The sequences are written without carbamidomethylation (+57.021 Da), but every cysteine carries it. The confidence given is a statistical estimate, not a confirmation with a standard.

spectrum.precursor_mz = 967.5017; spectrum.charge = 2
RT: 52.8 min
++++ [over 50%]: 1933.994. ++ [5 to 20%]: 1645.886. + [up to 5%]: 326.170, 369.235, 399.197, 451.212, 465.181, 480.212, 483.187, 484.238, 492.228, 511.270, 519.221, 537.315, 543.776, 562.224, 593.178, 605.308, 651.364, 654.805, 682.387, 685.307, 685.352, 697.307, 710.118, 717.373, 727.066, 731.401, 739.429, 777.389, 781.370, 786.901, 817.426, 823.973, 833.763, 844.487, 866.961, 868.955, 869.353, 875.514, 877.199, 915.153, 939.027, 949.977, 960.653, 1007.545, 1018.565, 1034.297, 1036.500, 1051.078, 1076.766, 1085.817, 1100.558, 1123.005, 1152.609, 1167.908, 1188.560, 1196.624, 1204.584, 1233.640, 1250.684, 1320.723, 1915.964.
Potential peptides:
1) NSSPDLAIEYLN[Deamidated]KAIER | fair
Neutral mass: 1932.989 Da
Peak identities: 1933.99 is parent, 1645.89 is y14, 866.96 is y15++, 1320.72 is y11, 844.49 is y7, 731.40 is y6, 1007.55 is y8, 685.31 is b7, 483.19 is b5-H2O, 781.37 is b8-NH3

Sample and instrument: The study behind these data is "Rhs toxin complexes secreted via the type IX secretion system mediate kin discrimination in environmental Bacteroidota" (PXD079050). Sampled organism(s): Chryseobacterium nematophagum. Conditions of this sample: material: culture supernatant (secreted proteins); time: overnight culture; extract: TCA precipitation. Enzymatic digestion was performed using trypsin. The mass spectrometer used for acquisition was timsTOF HT.